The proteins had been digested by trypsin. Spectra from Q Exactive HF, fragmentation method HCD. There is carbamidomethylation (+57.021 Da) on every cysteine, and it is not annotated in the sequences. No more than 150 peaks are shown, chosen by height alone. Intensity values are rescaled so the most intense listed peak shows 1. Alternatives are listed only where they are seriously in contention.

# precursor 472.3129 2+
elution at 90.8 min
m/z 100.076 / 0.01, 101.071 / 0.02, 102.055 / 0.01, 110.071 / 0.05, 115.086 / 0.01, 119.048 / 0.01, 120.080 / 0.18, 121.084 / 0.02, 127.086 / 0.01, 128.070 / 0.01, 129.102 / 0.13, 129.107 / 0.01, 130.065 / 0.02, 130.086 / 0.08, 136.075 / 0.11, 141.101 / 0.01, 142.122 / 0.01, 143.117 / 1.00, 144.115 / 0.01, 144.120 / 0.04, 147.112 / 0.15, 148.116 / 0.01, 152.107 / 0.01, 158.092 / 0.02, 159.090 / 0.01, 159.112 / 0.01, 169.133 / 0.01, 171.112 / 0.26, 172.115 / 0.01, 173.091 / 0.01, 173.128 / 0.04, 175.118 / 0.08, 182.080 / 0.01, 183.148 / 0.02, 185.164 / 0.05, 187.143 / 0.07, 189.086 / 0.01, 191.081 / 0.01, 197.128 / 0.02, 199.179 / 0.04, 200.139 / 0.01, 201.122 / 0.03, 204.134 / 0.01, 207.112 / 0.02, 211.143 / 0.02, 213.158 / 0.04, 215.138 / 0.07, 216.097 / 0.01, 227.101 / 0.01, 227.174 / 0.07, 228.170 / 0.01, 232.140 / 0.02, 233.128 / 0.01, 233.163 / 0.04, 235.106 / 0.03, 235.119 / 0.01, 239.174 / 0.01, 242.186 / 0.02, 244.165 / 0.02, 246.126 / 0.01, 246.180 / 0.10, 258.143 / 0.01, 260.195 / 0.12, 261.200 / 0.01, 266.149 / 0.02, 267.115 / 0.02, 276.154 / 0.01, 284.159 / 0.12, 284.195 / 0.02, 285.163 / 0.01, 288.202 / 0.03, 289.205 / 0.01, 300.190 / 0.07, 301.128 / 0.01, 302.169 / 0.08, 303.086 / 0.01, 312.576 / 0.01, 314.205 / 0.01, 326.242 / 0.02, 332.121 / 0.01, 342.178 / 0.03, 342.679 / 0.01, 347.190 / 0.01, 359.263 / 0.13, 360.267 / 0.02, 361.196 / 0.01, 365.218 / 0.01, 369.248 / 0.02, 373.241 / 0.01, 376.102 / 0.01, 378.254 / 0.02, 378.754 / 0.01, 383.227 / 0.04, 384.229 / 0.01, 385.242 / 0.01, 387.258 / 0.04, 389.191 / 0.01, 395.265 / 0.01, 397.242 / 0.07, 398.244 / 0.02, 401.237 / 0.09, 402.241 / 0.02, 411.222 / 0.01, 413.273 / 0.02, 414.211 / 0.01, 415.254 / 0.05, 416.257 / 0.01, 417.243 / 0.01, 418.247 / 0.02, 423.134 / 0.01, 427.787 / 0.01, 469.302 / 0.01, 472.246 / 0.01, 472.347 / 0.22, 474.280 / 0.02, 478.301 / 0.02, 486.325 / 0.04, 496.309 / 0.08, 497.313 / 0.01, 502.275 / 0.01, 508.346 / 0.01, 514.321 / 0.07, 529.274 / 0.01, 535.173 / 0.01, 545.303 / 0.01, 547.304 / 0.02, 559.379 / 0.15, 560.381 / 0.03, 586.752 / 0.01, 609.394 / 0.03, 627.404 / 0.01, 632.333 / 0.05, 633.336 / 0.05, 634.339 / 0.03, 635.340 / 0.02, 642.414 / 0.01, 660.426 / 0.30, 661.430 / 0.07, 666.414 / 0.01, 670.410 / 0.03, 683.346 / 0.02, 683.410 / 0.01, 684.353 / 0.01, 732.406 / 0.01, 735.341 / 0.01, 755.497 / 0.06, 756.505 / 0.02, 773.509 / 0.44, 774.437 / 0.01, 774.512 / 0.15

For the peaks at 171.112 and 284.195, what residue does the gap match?
The residue matching the gap of 113.083 is leucine or isoleucine (L/I), residue mass 113.084.

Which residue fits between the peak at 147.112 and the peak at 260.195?
The step is 113.083; leucine or isoleucine (L/I) has residue mass 113.084 and matches it.

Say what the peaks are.
129.102 = y1-H2O | 130.086 = y1-NH3 | 143.117 = a2 | 144.120 = a2 isotope | 147.112 = y1 | 148.116 = y1 isotope | 171.112 = b2 | 172.115 = b2 isotope | 173.128 = int(SI-CO) | 185.164 = int(VL-CO) | 187.143 = int(LT-CO) | 189.086 = int(TS) | 197.128 = int(LT-H2O) | 201.122 = int(SI) | 213.158 = int(VL) | 215.138 = int(LT) | 242.186 = y2-H2O | 260.195 = y2 | 261.200 = y2 isotope | 284.159 = int(LTS-H2O) | 284.195 = b3 | 285.163 = int(LTS-H2O) isotope | 300.190 = int(SIV) | 302.169 = int(LTS) | 314.205 = int(VLT) | 326.242 = int(IVL) | 359.263 = y3 | 360.267 = y3 isotope | 378.254 = y7-H2O 2+ | 378.754 = y7-H2O 2+ isotope | 385.242 = b4 | 387.258 = y7 2+ | 401.237 = int(VLTS) | 402.241 = int(VLTS) isotope | 413.273 = int(SIVL) | 415.254 = int(LTSI) | 416.257 = int(LTSI) isotope | 427.787 = y8-H2O 2+ | 559.379 = y5 | 560.381 = y5 isotope | 642.414 = y6-H2O | 660.426 = y6 | 661.430 = y6 isotope | 666.414 = b7-H2O | 755.497 = y7-H2O | 756.505 = y7-H2O isotope | 773.509 = y7 | 774.512 = y7 isotope

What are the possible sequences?
* AVLTSIVLK | 0.99

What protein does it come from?
Aspartokinase 2, chloroplastic (AK2, O23653, Arabidopsis thaliana), residues 385 to 393; the same sequence is also encoded elsewhere (other genes: 5).

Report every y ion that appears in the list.
y1, y2, y3, y5, y6 and y7.

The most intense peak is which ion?
The ion a2 accounts for m/z 143.117: the first 2 residues (AV), charge 1+, minus CO.